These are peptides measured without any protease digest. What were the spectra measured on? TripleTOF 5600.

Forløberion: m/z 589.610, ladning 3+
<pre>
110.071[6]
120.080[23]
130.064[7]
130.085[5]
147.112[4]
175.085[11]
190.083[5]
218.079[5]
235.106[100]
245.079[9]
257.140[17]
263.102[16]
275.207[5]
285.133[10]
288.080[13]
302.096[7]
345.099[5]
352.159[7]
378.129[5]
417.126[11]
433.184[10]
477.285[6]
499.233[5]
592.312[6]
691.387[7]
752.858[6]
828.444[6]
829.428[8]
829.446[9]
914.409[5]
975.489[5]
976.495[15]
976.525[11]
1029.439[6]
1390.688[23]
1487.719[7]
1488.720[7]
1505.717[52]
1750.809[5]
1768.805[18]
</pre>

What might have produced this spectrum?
{"DFDGDEIFHVDMAKK": "99%"}

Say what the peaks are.
235.106 is a2 | 120.080 is immonium F | 257.140 is int FH-CO | 263.102 is b2 | 288.080 is int DGD | 417.126 is int DGDE | 285.133 is int FH | 245.079 is int DE | 302.096 is int GDE | 691.387 is y6 | 352.159 is int HVD | 110.071 is immonium H | 828.444 is y7 | 752.858 is y13(2+) | 477.285 is y4 | 592.312 is y5 | 275.207 is y2 | 130.085 is y1-NH3 | 499.233 is int FHVD | 378.129 is b3 | 147.112 is y1